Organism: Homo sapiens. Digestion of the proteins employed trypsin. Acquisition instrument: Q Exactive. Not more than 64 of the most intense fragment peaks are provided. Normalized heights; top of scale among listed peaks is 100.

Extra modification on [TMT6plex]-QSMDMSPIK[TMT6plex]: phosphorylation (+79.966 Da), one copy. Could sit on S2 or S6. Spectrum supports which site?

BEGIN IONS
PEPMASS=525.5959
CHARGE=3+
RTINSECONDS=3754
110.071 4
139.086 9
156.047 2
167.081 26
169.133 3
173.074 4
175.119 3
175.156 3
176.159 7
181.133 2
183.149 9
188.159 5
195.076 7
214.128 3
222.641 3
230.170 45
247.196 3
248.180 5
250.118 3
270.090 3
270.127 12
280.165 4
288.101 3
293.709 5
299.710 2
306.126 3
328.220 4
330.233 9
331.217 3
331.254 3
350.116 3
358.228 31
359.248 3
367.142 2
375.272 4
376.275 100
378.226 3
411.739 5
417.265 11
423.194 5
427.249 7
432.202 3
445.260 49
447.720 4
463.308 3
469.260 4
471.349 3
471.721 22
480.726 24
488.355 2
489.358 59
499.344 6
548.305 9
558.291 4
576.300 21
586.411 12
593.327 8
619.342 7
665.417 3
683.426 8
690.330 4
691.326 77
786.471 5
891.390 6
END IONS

Site: S6. Peptide: [TMT6plex]-QSMDMS[Phospho]PIK[TMT6plex]. The assignment to S6 agrees with b2 at 445.260, b3 at 576.300 and b4 at 691.326, while the assignment to S2 does not.

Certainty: 99%
Fragment annotation: 376.28 (y1), 489.36 (y2), 586.41 (y3), 293.71 (y3^2), 358.23 (b1), 445.26 (b2), 576.30 (b3), 691.33 (b4), 359.25 (y1-NH3), 471.35 (y2-H2O), 328.22 (y4-H3PO4^2), 786.47 (y5-H3PO4), 427.25 (b2-H2O), 558.29 (b3-H2O), 891.39 (b6-H3PO4), 330.23 (a1), 417.27 (a2), 548.31 (a3), 230.17 (intact tag)